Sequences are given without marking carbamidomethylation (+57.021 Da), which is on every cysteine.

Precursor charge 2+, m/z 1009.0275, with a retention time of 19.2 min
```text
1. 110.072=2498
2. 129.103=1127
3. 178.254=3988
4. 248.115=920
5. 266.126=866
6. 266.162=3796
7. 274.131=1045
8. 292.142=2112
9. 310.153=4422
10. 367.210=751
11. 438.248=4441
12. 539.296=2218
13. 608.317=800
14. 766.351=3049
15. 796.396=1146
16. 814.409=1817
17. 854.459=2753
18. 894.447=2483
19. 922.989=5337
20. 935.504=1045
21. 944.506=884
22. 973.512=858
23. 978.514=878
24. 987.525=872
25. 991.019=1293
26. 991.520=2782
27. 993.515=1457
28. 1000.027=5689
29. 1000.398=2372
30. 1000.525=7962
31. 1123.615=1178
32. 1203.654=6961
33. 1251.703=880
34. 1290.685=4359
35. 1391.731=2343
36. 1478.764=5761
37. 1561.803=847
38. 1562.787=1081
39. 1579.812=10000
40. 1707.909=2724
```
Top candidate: ATHKTSTSPIVKSFNRNE (99%)
Mods: none | Precursor mass error: +0.8 ppm | Explained intensity: 84% | Cleavages seen: 12 of 17 | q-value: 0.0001 | Measured neutral mass: 2016.040 Da | Order taken from the database: P9-I10, S13-N17
Fragment annotation:
110.072  Imm-H
266.162  int. HK
292.142  b3-H2O
310.153  b3
367.210  int. THK
438.248  b4
539.296  b5
608.317  b6-H2O
766.351  y6
796.396  b8-H2O
814.409  b8
854.459  y15^2+
894.447  y7
922.989  y16^2+
935.504  b17^2+
973.512  y17^2+
993.515  y8
1000.027  parent-H2O^2+
1000.525  parent-NH3^2+
1123.615  b11
1203.654  y10
1251.703  b12
1290.685  y11
1391.731  y12
1478.764  y13
1561.803  y14-H2O
1562.787  y14-NH3
1579.812  y14
1707.909  y15

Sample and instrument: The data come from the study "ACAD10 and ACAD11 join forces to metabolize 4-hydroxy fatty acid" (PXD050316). The sample originates from Homo sapiens. Recorded for this sample: material: cell lysate affinity pull-down; extract: anti-HA pull-down. The proteins underwent Glu-C digestion. Which instrument and fragmentation? Orbitrap Fusion Lumos and HCD.